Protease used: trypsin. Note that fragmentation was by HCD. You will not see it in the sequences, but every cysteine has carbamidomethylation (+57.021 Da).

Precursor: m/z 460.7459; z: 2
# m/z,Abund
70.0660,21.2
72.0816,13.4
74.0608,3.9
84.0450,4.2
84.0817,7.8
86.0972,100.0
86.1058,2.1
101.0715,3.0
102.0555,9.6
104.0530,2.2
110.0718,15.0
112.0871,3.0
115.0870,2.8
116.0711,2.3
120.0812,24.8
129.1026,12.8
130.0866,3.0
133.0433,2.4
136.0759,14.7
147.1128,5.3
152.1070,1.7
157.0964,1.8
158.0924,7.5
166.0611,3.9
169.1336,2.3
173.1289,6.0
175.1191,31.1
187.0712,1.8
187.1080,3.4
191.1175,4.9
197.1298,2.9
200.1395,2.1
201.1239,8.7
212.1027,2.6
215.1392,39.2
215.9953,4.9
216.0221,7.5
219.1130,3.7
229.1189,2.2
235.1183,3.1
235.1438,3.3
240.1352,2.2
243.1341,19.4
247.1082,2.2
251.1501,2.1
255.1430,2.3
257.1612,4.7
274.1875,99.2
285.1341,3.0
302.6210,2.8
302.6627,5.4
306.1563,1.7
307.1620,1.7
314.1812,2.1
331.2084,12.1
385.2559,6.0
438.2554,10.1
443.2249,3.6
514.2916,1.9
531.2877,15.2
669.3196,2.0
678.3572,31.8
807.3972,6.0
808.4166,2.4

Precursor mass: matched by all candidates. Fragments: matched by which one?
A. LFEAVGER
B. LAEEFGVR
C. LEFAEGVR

C - LEFAEGVR. Matching b and y ions: 3 for A, 4 for B and 7 for C.

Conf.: 99%
Peak assignments: y1 175.1191 | y2 274.1875 | y3 331.2084 | y5 531.2877 | y6 678.3572 | y7 807.3972 | b2 243.1341 | y1-NH3 158.0924 | y2-NH3 257.1612 | y3-NH3 314.1812 | b4-H2O 443.2249 | a2 215.1392 | int. GV-CO 129.1026 | int. GV 157.0964 | int. EG 187.0712 | int. FA-CO 191.1175 | int. FA 219.1130 | imm(V) 72.0816 | imm(E-H2O) 84.0450 | imm(L/I) 86.0972 | imm(E) 102.0555 | imm(R-NH3) 112.0871 | imm(F) 120.0812